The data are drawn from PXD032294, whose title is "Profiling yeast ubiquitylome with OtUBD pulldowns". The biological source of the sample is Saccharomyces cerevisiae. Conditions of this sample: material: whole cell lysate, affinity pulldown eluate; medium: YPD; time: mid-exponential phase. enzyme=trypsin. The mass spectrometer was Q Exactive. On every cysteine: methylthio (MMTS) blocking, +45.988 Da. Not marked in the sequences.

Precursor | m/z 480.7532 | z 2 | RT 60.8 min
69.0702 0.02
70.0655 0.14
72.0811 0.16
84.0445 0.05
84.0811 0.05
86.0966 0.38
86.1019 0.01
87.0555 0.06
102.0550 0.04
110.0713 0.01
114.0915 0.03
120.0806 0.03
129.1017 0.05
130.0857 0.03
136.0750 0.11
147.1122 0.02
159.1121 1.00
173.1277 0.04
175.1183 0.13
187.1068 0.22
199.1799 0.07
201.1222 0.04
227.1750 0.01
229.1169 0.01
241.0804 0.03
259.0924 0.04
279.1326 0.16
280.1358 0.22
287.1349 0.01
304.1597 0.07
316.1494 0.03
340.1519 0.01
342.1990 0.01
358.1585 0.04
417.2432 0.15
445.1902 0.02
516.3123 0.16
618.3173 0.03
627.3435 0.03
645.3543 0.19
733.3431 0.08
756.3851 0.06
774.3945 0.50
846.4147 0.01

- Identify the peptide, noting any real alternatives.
  SVEEVIER
Probability: 0.99

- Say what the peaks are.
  {"Imm-V": 72.0811, "Imm-E-18": 84.0445, "Imm-L/I": 86.0966, "Imm-E": 102.0550, "a2": 159.1121, "y1": 175.1183, "b2": 187.1068, "int VE-28": 201.1222, "int VE": 229.1169, "int EE-18": 241.0804, "int EE": 259.0924, "y2-17": 287.1349, "y2": 304.1597, "b3": 316.1494, "int EVI": 342.1990, "int VEE": 358.1585, "y3": 417.2432, "b4": 445.1902, "y4": 516.3123, "y5-18": 627.3435, "y5": 645.3543, "y6-18": 756.3851, "y6": 774.3945}

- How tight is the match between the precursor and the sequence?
  Calculated m/z 480.7535 implies an error of -0.5 ppm.